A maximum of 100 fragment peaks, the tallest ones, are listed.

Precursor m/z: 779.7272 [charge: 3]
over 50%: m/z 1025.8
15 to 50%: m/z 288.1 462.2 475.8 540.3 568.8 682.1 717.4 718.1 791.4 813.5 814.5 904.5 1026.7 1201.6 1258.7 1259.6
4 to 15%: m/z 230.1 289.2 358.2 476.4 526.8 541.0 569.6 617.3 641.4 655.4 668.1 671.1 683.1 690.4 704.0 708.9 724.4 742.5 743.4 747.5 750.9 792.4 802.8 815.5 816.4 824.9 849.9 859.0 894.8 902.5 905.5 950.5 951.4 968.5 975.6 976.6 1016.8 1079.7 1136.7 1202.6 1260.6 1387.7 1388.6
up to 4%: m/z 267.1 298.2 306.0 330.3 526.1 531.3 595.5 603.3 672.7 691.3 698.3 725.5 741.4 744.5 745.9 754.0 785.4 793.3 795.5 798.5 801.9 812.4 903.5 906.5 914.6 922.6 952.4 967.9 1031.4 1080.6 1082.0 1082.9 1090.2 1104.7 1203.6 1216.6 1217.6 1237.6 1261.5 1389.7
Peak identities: y2 +IR (288.1), y5 +AED (603.3), y6 +S (690.4), y7 +T (791.4), y8 +I (904.5), y9 +A (975.6), y11 +PE (1201.6), y12 +G (1258.7), y13 +E (1387.7), y15++ +AH (798.5), b2 +[+229.1629]-GA (358.2), b4 +PW (641.4), b5 +T (742.5), b6 +A (813.5), b7 +H (950.5), b7++ (475.8), b8 +E (1079.7), b8++ (540.3), b9 +G (1136.7), b9++ (568.8), b10++ +P (617.3), b11++ +E (682.1), b12++ +A (717.4), b5-H2O (724.4), a2 (330.3), b18++ or y19++ (1025.8), y6 iso1 (691.3), b5-H2O iso1 (725.5), b5 iso1 (743.4), y7 iso1 (792.4), b6 iso1 (814.5), y8 iso1 (905.5), b7 iso1 (951.4), b8 iso1 (1080.6), y11 iso1 (1202.6), y12 iso1 (1259.6), y13 iso1 (1388.6)
Candidates:
1) [+229.1629]-GAPWTAHEGPEAITSAEDIR (secure)
Modified residues: a TMT 6/10/11-plex tag on the N-terminus; Formula: C99[13C]4H158N27[15N]O34; Theoretical neutral mass: 2336.1600 Da; Mass error: -0.1 ppm; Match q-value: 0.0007; Neutral mass: 2336.160 Da; Order not shown by the fragments: G1-A2, P3-W4, A16-D18, I19-R20

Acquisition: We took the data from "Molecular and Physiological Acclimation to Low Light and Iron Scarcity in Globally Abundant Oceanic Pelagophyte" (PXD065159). Sample: Pelagomonas calceolata. Conditions of this sample: strain: CCMP1756; material: cells; medium: Aquil synthetic seawater; mixed conditions: iron replete, deplete and resupply at high and low light, day and night, plus pooled reference; fraction: 3. The digest was prepared with trypsin. The fragmentation method was CID, and the measurements were made on LTQ Orbitrap Velos. Fragments were measured at unit resolution, so match them within 0.5 m/z.